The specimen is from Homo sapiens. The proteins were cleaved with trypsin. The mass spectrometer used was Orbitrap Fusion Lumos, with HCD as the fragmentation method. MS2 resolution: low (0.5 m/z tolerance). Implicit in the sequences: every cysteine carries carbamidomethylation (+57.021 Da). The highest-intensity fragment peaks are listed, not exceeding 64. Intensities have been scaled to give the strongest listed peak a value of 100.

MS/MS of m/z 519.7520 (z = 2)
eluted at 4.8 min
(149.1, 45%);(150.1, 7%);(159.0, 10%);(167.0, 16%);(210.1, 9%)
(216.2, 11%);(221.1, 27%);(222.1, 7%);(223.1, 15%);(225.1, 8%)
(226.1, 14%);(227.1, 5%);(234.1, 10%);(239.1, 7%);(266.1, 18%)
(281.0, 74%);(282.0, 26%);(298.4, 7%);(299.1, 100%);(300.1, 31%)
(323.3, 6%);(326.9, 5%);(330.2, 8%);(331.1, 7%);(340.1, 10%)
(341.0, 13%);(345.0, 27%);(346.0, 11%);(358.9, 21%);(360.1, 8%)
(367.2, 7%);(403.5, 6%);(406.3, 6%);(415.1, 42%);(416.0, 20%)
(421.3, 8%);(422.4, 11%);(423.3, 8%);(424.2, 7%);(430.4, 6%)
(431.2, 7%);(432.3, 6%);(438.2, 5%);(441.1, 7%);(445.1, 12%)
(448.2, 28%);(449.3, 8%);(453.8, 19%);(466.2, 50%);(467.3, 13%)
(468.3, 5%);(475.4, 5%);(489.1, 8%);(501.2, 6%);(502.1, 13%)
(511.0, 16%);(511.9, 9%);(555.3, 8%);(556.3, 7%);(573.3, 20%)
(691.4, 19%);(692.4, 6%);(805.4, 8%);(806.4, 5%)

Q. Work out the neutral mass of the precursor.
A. 1037.489 Da, from (m/z − 1.00728) × 2.

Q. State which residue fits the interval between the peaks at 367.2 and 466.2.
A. The match is valine (V): gap 99.0, residue mass 99.1.

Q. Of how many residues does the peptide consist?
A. Number of residues: 10.

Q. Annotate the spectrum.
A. {"234.1": "y3", "266.1": "b2", "330.2": "y4-H2O", "367.2": "b3", "438.2": "a4", "448.2": "b4-H2O", "466.2": "b4", "467.3": "b4 isotope", "511.0": "precursor-H2O²⁺", "555.3": "y6-H2O", "573.3": "y6", "691.4": "b6", "692.4": "b6 isotope", "805.4": "b7", "806.4": "b7 isotope"}

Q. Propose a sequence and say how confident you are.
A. HQTVPQNTGG
Estimated confidence: 0.99

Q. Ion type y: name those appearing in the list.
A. y3 and y6.

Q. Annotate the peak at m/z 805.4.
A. m/z 805.4 is labelled b7, which refers to the first 7 residues (HQTVPQN), charge 1+.

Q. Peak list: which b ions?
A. b2, b3, b4, b6 and b7.

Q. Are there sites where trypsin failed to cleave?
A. No missed cleavages.